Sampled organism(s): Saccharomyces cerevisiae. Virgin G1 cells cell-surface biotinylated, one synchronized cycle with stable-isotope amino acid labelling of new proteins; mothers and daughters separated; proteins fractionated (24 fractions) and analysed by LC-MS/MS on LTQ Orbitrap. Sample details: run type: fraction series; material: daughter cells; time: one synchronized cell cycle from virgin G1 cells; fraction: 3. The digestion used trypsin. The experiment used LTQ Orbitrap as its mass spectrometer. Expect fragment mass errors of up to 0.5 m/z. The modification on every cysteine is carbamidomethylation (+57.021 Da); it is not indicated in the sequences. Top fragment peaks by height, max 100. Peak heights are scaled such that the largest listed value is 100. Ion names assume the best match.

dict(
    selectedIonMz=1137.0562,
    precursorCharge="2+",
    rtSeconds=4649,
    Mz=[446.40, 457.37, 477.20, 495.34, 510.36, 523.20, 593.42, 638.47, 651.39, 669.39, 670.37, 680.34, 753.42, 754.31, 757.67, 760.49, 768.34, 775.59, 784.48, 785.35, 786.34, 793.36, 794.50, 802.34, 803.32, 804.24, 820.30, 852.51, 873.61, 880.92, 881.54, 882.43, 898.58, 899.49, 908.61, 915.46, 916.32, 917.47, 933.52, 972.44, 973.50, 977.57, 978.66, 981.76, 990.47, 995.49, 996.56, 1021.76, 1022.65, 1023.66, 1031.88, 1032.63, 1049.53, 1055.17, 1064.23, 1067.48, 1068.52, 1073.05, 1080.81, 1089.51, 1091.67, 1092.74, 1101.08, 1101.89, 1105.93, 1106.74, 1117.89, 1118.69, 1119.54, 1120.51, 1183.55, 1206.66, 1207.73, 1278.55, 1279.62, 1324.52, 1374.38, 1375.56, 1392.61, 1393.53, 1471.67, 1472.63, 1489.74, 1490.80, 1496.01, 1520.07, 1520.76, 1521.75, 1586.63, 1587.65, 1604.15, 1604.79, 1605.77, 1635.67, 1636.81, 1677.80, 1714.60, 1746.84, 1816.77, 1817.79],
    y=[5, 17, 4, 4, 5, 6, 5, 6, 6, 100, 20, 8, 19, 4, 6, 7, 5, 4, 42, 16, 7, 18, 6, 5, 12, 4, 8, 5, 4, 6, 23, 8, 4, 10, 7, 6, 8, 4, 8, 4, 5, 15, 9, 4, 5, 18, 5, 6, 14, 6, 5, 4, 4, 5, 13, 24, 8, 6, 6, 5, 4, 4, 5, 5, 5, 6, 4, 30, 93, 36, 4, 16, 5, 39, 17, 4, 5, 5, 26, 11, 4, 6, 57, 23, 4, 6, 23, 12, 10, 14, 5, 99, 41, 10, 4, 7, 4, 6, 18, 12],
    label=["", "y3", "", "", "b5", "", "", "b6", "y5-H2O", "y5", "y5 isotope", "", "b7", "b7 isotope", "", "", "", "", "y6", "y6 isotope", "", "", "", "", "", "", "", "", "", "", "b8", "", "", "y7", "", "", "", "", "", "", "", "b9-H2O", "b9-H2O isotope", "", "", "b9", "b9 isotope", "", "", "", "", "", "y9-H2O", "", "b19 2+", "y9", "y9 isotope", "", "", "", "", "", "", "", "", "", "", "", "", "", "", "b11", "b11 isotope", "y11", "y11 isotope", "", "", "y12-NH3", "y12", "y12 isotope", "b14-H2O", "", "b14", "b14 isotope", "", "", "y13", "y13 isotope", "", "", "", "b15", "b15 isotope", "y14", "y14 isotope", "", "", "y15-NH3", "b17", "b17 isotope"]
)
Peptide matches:
1) IPTVVQDKNPNPADDPDFYK 0.99
Mass error: -1.5 ppm | Protein match: Carboxypeptidase S (CPS1, P27614) | Residues: 100-119 | Neutral mass: 2272.098 Da